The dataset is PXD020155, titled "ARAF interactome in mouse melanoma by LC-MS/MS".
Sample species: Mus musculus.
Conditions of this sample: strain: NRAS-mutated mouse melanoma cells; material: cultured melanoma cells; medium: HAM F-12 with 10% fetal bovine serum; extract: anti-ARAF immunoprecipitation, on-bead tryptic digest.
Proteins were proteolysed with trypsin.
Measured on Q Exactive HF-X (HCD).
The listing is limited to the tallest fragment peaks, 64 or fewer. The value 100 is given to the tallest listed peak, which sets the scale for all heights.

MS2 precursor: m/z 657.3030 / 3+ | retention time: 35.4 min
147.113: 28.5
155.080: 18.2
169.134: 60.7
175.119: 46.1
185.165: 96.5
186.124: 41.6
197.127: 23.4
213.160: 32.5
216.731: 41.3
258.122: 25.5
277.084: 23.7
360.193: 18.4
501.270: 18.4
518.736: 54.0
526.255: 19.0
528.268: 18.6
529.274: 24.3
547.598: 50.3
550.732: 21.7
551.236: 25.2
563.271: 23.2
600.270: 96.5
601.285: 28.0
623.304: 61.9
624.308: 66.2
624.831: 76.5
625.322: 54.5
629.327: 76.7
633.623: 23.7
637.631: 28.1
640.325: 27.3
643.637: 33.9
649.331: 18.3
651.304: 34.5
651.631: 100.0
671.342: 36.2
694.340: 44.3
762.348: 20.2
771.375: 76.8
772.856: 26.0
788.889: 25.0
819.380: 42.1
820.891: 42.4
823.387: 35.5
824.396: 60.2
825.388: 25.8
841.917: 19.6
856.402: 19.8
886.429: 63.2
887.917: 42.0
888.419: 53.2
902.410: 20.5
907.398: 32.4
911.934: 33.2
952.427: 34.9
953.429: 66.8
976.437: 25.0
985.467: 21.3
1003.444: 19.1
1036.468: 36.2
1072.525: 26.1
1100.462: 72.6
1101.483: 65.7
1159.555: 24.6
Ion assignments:
ion	m/z
y1 +R	175.119
y10(2+)	600.270
y18(2+)	907.398
b9	771.375
b10 +M	902.410
b11 +T	1003.444
y7-17	819.380
b11-18	985.467
precursor-18(3+)	651.304
precursor-17(3+)	651.631
Peptide call: RAGLGSGGDMTMSMTGRER
Match probability: 90%
Alternative assignments: -
Modifications: none | Elemental formula: C75H132N28O28S3 | Mass error: -2.9 ppm | Cleavages seen: 5 of 18 | Protein: Coiled-coil domain-containing protein 9 (Ccdc9, Q8VC31) | Residues: 241-259 | Taxon: Mus musculus | Measured neutral mass: 1968.887 Da | Order not fixed by the main ion series: A2-D9, M12-E18